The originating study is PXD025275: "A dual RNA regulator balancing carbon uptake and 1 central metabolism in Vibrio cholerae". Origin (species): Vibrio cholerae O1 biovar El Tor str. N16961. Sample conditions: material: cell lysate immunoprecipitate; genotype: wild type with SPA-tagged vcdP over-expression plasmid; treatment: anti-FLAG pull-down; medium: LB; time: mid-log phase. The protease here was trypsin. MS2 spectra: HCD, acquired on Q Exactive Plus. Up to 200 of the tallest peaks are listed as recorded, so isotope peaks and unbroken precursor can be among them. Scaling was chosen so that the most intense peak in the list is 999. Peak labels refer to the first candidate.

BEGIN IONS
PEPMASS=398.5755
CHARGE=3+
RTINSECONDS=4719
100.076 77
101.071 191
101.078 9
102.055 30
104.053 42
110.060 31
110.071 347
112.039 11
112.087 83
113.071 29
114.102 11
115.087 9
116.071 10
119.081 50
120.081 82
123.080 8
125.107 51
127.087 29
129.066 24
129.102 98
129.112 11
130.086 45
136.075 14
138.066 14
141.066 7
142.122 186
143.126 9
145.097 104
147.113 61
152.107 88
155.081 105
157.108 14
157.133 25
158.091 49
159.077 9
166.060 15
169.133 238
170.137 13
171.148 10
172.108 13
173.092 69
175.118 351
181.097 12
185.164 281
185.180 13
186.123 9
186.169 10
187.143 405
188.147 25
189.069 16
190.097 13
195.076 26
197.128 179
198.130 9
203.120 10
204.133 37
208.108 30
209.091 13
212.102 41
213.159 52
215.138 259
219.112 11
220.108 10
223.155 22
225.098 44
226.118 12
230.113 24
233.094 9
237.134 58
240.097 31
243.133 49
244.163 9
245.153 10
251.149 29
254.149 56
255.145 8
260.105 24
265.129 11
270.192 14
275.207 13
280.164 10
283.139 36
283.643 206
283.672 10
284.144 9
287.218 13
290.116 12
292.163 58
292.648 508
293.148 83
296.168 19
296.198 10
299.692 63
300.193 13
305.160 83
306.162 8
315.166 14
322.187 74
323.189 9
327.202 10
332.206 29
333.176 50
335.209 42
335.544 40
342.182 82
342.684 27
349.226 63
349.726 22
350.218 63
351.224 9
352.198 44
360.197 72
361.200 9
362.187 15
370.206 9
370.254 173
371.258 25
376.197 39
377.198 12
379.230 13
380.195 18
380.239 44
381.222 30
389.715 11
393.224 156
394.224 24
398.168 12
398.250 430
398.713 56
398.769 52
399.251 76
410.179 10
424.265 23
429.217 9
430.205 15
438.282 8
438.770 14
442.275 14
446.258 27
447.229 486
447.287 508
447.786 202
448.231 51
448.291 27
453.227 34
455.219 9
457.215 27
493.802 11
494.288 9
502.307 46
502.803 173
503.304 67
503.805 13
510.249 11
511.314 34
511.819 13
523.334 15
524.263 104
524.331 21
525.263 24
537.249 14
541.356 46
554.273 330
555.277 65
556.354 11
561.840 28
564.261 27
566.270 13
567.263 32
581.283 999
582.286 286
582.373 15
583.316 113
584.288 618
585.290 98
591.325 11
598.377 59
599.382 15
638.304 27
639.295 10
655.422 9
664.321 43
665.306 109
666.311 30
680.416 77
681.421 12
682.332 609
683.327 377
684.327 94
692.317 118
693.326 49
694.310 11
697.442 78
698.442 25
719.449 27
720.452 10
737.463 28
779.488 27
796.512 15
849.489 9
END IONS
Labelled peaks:
175.118,y1+ +R
541.356,y4+ +PLR
598.377,y5+ +G
299.692,y5++
697.442,y6+ +V
349.226,y6++
796.512,y7+ +V
447.287,y8++ +P
511.314,y9++ +Q
561.840,y10++ +T
173.092,b2+ +AT
157.108,y1-H2O+
158.091,y1-NH3+
524.331,y4-NH3+
680.416,y6-NH3+
779.488,y7-NH3+
438.770,y8-NH3++
502.803,y9-NH3++
155.081,b2-H2O+
283.139,b3-H2O+
380.195,b4-H2O+
145.097,a2+
101.071,Imm-Q
112.087,Imm-R-NH3
129.112,Imm-R
284.144,b3-H2O+ iso1
300.193,y5++ iso1
349.726,y6++ iso1
447.786,y8++ iso1
448.291,y8++ iso2
503.304,y9-NH3++ iso1
503.805,y9-NH3++ iso2
511.819,y9++ iso1
599.382,y5+ iso1
681.421,y6-NH3+ iso1
698.442,y6+ iso1
What it could be:
1) ATQPVVGPLRR (confidence 0.99)
Modifications: none | Chemical formula: C52H92N18O14 | Theoretical neutral mass: 1192.7040 Da | Explained intensity: 19% | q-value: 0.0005 | Taxon: Vibrio cholerae | Precursor neutral mass: 1192.705 Da